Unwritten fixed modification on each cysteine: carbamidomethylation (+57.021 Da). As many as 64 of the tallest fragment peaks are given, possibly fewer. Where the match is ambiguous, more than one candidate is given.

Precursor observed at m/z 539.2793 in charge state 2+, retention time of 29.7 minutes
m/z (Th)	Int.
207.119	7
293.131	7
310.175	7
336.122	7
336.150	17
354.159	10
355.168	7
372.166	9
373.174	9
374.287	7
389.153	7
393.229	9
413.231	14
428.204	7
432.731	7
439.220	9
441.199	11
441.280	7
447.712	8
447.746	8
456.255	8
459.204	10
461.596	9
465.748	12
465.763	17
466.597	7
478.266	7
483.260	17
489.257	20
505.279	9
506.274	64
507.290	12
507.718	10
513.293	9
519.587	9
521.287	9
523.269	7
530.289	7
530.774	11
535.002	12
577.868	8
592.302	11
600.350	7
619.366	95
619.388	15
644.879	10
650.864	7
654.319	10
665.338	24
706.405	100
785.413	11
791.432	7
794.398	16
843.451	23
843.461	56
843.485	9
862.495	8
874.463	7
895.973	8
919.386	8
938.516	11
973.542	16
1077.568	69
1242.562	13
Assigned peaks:
506.274,y4
619.366,y5
706.405,y6
843.451,y7
465.748,y8^2
372.166,b3
459.204,b4
489.257,y4-17
413.231,y7-18^2
354.159,b3-18
441.199,b4-18
530.774,prec-17^2
Sequence: FSHSIPSFR, 99%
Mods: none
Molecular formula: C50H72N14O13
Mass error: +3.4 ppm
Bonds covered: 5 of 8
Observed mass: 1076.544 Da
Order taken from the database: P6-R9

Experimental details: The biological material was derived from Arabidopsis thaliana. Enzyme used for proteolysis: trypsin. Peptides were fragmented with CID and the spectra were recorded on timsTOF Pro.